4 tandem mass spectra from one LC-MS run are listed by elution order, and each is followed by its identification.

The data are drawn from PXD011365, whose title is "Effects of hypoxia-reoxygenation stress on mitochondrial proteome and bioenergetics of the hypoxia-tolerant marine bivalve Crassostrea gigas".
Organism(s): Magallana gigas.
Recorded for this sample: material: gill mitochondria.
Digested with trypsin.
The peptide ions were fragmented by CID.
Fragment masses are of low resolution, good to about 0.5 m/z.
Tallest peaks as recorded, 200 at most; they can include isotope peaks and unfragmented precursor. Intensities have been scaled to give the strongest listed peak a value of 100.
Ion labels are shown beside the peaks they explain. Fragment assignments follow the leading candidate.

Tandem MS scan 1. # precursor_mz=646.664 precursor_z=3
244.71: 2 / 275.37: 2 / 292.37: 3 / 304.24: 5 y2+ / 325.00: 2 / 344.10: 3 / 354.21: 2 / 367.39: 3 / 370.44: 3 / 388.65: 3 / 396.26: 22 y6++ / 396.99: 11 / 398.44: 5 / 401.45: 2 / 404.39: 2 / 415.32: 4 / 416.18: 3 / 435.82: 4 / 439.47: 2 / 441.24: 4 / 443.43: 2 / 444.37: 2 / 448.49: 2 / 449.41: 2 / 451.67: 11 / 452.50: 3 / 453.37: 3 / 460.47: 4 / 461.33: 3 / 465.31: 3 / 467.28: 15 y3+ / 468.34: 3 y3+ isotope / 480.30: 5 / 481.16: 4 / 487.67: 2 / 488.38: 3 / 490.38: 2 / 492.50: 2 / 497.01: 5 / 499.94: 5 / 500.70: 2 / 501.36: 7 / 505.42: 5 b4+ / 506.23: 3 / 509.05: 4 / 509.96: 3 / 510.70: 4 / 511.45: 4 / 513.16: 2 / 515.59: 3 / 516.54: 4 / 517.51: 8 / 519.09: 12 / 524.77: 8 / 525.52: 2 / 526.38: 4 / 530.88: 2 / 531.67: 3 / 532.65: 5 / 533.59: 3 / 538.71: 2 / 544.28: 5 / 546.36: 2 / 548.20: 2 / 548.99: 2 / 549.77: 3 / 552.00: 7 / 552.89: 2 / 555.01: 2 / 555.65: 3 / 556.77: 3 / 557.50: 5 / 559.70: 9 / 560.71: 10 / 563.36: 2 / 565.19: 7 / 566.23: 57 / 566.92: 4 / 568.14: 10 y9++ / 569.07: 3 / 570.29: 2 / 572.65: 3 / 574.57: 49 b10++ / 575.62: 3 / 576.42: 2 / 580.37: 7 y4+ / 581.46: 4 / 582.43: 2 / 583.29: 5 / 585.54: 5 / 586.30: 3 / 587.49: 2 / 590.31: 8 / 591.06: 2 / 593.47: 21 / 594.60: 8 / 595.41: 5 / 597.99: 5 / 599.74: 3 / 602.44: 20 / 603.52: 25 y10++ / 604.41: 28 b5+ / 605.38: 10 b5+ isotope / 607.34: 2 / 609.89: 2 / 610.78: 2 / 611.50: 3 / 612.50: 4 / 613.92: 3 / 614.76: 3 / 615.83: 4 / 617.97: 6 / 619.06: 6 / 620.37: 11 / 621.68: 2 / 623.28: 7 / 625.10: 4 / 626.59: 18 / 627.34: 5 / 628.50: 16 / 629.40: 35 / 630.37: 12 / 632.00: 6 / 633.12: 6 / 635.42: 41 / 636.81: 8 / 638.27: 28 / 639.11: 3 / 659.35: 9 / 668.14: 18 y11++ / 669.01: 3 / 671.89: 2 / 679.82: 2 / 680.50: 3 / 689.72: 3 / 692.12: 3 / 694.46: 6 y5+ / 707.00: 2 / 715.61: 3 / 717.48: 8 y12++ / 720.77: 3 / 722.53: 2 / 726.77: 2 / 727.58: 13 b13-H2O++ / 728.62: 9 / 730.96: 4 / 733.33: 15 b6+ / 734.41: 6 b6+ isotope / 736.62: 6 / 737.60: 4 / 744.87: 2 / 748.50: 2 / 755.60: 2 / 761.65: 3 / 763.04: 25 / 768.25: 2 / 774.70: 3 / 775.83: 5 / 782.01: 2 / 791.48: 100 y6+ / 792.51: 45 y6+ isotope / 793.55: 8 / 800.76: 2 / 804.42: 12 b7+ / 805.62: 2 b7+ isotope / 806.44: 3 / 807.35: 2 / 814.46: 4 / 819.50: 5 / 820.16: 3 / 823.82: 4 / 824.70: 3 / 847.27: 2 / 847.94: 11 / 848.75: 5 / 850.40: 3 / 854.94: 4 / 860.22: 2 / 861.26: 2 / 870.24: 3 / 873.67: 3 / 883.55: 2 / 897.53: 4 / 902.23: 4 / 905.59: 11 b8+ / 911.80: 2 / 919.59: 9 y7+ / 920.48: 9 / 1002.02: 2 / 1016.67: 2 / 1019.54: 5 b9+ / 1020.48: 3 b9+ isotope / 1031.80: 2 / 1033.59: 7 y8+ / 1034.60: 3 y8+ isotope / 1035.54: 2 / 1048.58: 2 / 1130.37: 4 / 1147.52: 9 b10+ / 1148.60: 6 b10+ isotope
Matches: {"YKNVVEATNQPNLYER": "confident, 99%"}
Calculated mass: 1936.9643 Da | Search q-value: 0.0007 | Residues whose order the peaks leave open: Y1-V4, E15-R16

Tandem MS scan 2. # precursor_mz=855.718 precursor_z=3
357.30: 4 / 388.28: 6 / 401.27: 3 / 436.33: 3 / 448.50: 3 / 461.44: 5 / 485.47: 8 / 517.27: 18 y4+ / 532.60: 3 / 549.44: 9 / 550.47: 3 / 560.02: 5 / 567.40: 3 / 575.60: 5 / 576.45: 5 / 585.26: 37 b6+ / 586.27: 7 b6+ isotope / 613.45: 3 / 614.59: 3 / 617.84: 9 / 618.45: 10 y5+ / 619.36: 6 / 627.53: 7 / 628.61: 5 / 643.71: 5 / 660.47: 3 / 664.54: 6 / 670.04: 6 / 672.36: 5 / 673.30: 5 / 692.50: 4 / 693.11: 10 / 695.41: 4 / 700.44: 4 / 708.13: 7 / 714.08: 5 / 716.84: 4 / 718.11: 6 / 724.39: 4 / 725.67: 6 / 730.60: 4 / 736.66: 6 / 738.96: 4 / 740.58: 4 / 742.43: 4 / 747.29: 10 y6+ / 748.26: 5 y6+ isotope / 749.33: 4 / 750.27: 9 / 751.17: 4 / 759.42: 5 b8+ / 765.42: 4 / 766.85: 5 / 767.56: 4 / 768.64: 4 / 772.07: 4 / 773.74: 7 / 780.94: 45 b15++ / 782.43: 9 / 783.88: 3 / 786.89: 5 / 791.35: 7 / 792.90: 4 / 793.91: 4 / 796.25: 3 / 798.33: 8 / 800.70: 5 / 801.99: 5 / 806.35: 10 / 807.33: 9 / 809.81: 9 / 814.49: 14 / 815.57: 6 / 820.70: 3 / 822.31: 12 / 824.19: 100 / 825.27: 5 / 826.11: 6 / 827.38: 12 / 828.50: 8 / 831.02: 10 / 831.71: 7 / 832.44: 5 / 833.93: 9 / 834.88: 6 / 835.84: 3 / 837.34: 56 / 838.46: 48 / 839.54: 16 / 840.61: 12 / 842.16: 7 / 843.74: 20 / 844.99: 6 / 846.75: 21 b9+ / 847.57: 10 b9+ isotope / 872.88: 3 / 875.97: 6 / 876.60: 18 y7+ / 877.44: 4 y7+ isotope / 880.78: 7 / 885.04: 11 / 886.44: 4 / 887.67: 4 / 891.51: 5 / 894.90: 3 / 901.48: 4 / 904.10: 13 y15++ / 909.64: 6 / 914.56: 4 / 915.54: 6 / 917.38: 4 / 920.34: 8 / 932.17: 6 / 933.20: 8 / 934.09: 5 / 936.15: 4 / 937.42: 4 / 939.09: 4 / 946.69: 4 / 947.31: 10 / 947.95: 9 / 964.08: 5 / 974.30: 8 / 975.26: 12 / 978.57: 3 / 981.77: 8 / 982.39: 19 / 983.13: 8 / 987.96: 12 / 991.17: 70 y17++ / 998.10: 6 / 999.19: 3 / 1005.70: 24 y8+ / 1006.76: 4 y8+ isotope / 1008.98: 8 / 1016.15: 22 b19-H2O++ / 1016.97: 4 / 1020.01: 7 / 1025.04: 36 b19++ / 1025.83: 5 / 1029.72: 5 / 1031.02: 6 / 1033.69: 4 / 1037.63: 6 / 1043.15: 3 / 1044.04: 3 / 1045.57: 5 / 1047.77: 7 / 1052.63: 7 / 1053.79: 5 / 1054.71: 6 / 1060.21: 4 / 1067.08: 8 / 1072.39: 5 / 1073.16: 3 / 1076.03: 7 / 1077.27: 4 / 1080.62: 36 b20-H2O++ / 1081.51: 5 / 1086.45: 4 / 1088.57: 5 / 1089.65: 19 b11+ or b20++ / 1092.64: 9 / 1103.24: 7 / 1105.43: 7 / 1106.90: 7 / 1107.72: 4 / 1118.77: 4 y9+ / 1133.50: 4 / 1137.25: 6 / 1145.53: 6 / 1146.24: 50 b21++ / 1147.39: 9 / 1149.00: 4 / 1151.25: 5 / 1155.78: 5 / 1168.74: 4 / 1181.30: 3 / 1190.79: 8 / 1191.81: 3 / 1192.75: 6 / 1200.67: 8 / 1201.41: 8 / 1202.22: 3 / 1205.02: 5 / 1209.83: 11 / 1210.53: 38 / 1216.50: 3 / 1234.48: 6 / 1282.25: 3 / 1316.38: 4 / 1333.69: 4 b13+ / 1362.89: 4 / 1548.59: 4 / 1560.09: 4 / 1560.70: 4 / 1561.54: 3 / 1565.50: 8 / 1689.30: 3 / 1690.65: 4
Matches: {"LDDAGISSSENDENLEEETEIQK": "confident, 99%"}
Calculated mass: 2564.1249 Da | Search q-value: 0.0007 | Residues whose order the peaks leave open: L1-I6, E10-E13, E20-I21, Q22-K23

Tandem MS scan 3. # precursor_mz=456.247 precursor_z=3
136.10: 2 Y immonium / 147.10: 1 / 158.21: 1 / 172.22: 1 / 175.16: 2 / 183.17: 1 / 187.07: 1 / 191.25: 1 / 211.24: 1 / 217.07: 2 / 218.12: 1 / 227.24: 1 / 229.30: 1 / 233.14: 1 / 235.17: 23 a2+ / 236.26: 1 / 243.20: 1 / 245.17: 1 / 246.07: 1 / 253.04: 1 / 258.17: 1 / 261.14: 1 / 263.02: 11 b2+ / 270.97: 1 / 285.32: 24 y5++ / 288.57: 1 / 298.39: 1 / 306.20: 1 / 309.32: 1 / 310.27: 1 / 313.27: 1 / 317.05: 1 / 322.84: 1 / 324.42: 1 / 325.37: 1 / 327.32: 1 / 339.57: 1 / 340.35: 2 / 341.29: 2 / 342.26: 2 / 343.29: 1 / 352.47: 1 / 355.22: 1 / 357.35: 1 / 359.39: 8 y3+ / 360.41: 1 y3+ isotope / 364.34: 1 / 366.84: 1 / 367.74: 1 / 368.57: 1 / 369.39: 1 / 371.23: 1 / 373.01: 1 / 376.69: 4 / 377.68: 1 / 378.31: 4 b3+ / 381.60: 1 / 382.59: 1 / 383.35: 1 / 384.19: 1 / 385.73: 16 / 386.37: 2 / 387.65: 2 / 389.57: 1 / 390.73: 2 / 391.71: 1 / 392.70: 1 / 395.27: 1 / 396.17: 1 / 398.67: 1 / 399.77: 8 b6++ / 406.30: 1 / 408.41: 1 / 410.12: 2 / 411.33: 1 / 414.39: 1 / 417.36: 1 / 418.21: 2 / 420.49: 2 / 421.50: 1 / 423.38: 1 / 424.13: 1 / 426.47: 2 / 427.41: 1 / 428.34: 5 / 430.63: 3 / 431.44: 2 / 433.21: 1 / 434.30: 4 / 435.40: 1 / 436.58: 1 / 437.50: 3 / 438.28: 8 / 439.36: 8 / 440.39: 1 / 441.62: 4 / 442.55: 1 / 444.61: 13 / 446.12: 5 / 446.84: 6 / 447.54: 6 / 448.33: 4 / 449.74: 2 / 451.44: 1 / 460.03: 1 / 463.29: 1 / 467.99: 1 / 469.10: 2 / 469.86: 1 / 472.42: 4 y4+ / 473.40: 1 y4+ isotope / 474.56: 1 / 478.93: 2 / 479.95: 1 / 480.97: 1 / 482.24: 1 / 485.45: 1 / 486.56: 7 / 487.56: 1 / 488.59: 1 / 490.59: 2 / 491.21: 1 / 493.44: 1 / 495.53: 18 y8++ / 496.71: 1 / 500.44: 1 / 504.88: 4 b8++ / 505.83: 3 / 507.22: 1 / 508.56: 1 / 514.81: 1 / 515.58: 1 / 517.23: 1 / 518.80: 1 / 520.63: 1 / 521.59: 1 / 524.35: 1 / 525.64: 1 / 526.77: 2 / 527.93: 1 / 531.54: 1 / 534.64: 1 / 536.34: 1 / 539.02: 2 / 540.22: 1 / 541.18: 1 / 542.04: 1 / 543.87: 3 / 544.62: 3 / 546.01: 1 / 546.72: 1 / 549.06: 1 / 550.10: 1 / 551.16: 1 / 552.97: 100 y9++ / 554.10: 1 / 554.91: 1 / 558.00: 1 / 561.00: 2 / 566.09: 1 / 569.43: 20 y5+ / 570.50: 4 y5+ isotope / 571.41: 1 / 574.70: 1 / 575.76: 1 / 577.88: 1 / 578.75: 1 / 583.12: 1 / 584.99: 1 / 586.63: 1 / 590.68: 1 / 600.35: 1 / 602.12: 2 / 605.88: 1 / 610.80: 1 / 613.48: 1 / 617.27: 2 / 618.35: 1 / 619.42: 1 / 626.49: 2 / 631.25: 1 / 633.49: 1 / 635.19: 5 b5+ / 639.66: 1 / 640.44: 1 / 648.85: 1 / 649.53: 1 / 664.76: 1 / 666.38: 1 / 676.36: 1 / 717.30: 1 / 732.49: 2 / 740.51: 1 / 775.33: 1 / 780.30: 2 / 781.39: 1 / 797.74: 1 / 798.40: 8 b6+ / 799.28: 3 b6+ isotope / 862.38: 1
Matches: {"DFDEKYPLIVK": "confident, 99%"}
Calculated mass: 1365.7180 Da | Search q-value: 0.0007 | Residues whose order the peaks leave open: D1-F2, E4-K5, I9-K11

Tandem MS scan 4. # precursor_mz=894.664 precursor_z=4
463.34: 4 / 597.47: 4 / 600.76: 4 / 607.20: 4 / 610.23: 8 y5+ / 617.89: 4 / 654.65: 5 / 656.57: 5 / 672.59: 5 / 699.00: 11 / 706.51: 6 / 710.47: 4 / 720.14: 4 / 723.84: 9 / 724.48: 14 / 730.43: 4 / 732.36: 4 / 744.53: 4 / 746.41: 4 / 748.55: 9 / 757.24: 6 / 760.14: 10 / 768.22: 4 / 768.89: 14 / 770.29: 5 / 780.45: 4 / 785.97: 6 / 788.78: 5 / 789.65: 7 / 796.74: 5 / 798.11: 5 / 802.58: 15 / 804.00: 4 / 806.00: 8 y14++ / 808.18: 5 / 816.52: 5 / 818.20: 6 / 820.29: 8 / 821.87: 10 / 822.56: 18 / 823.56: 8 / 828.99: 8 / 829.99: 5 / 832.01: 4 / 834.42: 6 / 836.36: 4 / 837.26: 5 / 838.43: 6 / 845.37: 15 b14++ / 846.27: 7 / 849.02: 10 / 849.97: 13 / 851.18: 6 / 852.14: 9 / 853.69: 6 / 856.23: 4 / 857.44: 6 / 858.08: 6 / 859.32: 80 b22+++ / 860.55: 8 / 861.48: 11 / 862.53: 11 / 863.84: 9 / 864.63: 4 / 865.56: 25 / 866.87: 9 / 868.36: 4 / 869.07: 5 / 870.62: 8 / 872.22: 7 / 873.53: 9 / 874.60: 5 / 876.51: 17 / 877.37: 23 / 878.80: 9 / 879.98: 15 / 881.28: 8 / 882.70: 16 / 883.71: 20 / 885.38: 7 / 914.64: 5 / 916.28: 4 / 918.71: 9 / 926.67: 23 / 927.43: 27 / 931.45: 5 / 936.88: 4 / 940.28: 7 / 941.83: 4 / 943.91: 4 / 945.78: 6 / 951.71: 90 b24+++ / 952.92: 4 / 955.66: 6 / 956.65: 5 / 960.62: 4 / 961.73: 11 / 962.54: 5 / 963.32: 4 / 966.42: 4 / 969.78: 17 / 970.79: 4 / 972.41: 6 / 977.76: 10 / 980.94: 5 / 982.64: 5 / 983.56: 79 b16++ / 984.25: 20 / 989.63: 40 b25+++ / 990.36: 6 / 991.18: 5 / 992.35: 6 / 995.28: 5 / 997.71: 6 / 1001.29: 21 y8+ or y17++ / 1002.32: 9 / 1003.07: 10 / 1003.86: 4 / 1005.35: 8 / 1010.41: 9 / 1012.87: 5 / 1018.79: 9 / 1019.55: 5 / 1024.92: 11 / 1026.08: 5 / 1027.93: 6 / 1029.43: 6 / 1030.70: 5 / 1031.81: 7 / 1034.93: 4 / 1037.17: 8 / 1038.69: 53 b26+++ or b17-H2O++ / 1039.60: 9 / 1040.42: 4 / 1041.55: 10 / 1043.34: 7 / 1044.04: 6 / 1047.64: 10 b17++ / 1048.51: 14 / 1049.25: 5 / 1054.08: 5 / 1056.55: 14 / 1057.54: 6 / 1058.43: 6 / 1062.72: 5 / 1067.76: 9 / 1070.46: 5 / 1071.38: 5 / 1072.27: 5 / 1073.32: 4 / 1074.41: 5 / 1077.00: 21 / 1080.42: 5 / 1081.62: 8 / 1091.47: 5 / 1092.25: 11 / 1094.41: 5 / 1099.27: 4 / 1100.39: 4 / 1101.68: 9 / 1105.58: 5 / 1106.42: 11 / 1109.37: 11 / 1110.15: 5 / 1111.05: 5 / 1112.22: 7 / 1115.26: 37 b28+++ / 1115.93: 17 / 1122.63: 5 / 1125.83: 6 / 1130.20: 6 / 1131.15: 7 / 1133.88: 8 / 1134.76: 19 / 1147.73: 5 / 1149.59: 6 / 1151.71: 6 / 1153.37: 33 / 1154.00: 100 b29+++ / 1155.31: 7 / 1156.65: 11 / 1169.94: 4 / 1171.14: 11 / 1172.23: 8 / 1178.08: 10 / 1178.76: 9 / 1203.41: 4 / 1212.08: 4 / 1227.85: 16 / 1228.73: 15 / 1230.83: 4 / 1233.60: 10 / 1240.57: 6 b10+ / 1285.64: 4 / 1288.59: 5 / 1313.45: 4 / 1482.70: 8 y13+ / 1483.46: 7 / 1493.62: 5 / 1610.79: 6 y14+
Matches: {"LSNPHHYEFDMFGNYIKPLTGINYNFDDDV": "confident, 99%"}
Calculated mass: 3574.6140 Da | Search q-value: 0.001 | Residues whose order the peaks leave open: L1-D10, M11-N14, Y15-I16, P18-I22, N23-Y24, F26-D28